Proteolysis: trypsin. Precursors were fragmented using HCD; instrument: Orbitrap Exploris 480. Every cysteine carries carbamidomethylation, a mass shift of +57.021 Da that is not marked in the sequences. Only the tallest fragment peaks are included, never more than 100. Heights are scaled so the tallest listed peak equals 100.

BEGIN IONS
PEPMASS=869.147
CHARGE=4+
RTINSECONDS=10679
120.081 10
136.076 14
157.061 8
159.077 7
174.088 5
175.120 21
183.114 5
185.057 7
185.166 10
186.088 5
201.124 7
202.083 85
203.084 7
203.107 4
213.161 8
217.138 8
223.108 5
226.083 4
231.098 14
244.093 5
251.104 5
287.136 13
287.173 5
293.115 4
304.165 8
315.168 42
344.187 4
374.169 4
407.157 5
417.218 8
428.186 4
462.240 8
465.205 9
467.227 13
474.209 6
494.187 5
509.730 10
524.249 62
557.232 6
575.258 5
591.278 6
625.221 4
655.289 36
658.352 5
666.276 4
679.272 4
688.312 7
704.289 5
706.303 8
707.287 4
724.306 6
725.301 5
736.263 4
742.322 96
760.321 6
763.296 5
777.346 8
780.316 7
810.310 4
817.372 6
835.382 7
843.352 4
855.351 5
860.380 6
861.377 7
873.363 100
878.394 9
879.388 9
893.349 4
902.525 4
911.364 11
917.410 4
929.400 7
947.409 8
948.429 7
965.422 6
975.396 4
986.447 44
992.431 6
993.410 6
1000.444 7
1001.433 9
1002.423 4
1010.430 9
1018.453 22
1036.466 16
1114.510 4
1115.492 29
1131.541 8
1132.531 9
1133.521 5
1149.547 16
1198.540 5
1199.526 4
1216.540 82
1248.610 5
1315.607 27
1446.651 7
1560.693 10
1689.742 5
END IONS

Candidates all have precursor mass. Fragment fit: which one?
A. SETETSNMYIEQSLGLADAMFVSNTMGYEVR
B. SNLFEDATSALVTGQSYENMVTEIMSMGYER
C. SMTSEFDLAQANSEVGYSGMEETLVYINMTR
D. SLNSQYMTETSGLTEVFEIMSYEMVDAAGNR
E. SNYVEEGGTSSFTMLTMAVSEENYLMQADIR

Select B (SNLFEDATSALVTGQSYENMVTEIMSMGYER). Totals of matched b and y ions: 1 for A, 25 for B, 3 for C, 4 for D and 2 for E.

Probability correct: 0.99
Peak labels:
  175.120 y1+
  304.165 y2+
  467.227 y3+
  524.249 y4+
  655.289 y5+
  742.322 y6+
  873.363 y7+
  986.447 y8+
  1115.492 y9+
  1216.540 y10+
  1315.607 y11+
  1446.651 y12+
  1560.693 y13+
  1689.742 y14+
  202.083 b2+
  315.168 b3+
  462.240 b4+
  591.278 b5+
  706.303 b6+
  777.346 b7+
  878.394 b8+
  965.422 b9+
  1036.466 b10+
  1149.547 b11+
  1248.610 b12+
  287.136 y2-NH3+
  724.306 y6-H2O+
  725.301 y6-NH3+
  855.351 y7-H2O+
  185.057 b2-NH3+
  760.321 b7-NH3+
  860.380 b8-H2O+
  947.409 b9-H2O+
  1018.453 b10-H2O+
  1131.541 b11-H2O+
  174.088 a2+
  287.173 a3+
  159.077 internal SA
  183.114 internal VT-H2O
  185.166 internal LV-CO
  186.088 internal GQ
  201.124 internal VT
  213.161 internal LV
  223.108 internal SY-CO
  226.083 internal EN-H2O
  231.098 internal TE
  244.093 internal EN
  251.104 internal SY
  293.115 internal YE
  374.169 internal TGQS
  407.157 internal YEN
  494.187 internal SYEN
  120.081 imm F
  136.076 imm Y